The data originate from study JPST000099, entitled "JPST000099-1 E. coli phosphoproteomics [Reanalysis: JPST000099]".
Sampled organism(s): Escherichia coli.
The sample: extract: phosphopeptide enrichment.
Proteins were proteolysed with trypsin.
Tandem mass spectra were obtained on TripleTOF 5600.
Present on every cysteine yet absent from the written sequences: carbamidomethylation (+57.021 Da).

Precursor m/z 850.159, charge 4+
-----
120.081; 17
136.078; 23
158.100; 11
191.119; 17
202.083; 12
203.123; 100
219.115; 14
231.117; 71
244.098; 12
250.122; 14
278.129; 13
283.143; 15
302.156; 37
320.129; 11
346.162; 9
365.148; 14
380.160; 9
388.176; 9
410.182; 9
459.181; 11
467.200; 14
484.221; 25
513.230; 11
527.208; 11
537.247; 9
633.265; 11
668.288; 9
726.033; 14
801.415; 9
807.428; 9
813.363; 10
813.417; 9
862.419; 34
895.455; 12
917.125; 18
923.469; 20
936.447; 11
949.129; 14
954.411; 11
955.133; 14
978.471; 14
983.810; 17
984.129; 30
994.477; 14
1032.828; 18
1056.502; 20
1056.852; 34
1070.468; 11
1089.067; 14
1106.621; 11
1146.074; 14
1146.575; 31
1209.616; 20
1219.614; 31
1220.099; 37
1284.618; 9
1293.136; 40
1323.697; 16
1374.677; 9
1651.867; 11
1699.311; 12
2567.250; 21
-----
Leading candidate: MVAFSNYFFDTTQGHSQINGCTVRNVYIK
Reliability: 0.90
Could also be: none found
Mods: only the fixed ones
Chemical formula: C151H225N41O45S2
Calculated monoisotopic mass: 3396.6020 Da
Bonds covered: 11 of 28
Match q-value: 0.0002
Source protein: Tryptophanase (tnaA, Q8XB34)
Location: 128-156
Protein's organism: Escherichia coli
Precursor neutral mass: 3396.607 Da
Matched peaks: Imm-F = 120.081, Imm-Y = 136.078, int AF-CO = 191.119, int SN = 202.083, a2 = 203.123, int AF = 219.115, b2 = 231.117, b3 = 302.156, int SNY = 365.148, int QGHS = 410.182, b6-NH3 = 633.265, y19+++ = 726.033, b7 = 813.363, y21+++ = 813.417, y22+++ = 862.419, y16++ = 923.469, y25+++ = 983.810, y26+++ = 1032.828, y27+++ = 1056.502, y20++ = 1146.074, y20++ M+1 = 1146.575, y21++ = 1219.614, y22-NH3++ = 1284.618, y22++ = 1293.136, y11 = 1323.697, y23++ = 1374.677, y14 = 1651.867, precursor++ = 1699.311, y22-H2O = 2567.250